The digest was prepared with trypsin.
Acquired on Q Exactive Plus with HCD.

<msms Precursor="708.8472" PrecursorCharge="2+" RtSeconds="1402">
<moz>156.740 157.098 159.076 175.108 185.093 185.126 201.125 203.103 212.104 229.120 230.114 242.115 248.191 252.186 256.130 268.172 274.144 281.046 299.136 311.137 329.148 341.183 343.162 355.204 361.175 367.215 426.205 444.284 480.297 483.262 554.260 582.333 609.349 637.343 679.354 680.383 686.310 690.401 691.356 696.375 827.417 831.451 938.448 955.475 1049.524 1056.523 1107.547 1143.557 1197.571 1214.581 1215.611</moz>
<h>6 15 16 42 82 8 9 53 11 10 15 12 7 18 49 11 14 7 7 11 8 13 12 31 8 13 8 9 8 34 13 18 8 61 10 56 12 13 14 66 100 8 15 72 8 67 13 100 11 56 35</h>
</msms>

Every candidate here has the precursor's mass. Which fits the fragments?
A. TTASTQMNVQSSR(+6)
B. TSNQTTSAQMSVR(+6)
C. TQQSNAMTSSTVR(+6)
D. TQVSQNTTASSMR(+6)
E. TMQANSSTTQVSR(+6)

The answer is TTASTQMNVQSSR(+6), option A. Number of matched b and y ions: 13 for A, 0 for B, 1 for C, 1 for D and 2 for E.

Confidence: firm
Fragment matches: 159.076 -> internal AS | 175.108 -> a2 | 185.093 -> b2-H2O | 203.103 -> b2 | 212.104 -> internal TQ-H2O | 230.114 -> internal TQ | 256.130 -> b3-H2O | 268.172 -> y2 | 274.144 -> b3 | 343.162 -> b4-H2O | 355.204 -> y3 | 361.175 -> b4 | 483.262 -> y4 | 582.333 -> y5 | 679.354 -> y6-NH3 | 696.375 -> y6 | 827.417 -> y7 | 938.448 -> y8-NH3 | 955.475 -> y8 | 1056.523 -> y9 | 1143.557 -> y10 | 1197.571 -> y11-NH3 | 1214.581 -> y11